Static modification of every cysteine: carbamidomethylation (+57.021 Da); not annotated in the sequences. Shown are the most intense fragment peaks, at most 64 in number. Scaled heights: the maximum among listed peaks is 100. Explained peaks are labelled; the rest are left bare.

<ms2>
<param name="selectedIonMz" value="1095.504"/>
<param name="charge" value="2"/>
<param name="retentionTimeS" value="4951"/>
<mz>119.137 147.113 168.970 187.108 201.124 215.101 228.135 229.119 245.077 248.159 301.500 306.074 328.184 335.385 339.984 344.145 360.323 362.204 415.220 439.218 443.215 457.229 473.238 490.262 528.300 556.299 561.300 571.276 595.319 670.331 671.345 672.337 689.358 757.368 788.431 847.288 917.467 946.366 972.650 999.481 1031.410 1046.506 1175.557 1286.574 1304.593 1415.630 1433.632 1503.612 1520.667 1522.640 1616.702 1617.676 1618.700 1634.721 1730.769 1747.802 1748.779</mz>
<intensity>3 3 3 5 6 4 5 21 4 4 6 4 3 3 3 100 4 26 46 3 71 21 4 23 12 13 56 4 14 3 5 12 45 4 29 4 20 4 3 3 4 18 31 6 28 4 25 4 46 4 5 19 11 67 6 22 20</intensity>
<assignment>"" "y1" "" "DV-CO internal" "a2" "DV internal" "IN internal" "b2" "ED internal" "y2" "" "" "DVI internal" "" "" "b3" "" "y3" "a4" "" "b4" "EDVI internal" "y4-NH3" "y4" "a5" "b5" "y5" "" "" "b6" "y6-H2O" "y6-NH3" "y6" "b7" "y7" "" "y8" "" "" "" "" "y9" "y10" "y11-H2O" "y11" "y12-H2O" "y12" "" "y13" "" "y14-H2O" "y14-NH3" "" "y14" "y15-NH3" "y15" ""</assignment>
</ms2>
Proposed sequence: VEDVINSEEEEEVQAQNTK
Confidence: confident
PTMs: none
Calculated mass: 2188.9972 Da
Backbone bonds with an ion: 17 of 18
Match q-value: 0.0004
Species: Gallus gallus
Neutral mass: 2188.993 Da
Residues whose order the peaks leave open: V1-E2

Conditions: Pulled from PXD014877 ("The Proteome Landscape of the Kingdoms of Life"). Experimental condition: organism: Gallus gallus; fraction: high-pH fraction 7. Digested with trypsin. The spectra come from Q Exactive, and fragmentation was by HCD.